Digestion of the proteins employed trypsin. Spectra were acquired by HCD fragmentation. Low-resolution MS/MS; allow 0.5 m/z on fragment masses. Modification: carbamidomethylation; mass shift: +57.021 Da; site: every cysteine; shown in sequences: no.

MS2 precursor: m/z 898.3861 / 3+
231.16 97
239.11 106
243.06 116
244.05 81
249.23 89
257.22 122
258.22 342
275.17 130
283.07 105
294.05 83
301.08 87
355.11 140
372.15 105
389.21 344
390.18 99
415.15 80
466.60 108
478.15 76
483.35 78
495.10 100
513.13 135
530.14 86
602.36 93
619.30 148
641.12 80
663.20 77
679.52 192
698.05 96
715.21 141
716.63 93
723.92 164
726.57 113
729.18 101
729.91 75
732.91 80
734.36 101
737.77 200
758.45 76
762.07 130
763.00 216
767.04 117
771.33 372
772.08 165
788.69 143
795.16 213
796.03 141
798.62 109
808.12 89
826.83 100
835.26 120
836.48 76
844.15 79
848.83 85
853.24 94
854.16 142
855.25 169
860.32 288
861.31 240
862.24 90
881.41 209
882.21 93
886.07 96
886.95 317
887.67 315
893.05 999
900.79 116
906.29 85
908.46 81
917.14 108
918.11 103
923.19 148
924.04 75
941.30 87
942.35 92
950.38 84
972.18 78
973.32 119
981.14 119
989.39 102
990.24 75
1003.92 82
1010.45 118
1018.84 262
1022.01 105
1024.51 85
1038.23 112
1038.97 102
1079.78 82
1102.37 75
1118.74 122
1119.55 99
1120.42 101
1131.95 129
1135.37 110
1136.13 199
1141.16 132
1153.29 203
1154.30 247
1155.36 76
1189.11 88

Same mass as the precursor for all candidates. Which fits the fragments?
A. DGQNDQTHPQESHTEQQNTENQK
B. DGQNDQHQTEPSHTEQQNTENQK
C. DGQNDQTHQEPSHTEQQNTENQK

Selected: B, DGQNDQHQTEPSHTEQQNTENQK. The number of matched b and y ions is 19 for A, 27 for B and 23 for C.

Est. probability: 99%
Ions assigned: 275.17 = y2, 301.08 = b3, 389.21 = y3, 390.18 = y3 M+1, 415.15 = b4, 530.14 = b5, 619.30 = y5, 641.12 = b6-NH3, 737.77 = b13^2, 771.33 = y13^2, 795.16 = b7, 796.03 = b7 M+1, 886.07 = y15^2, 923.19 = b8, 924.04 = b8 M+1, 981.14 = b17^2, 989.39 = y8, 990.24 = y8 M+1, 1135.37 = b10-H2O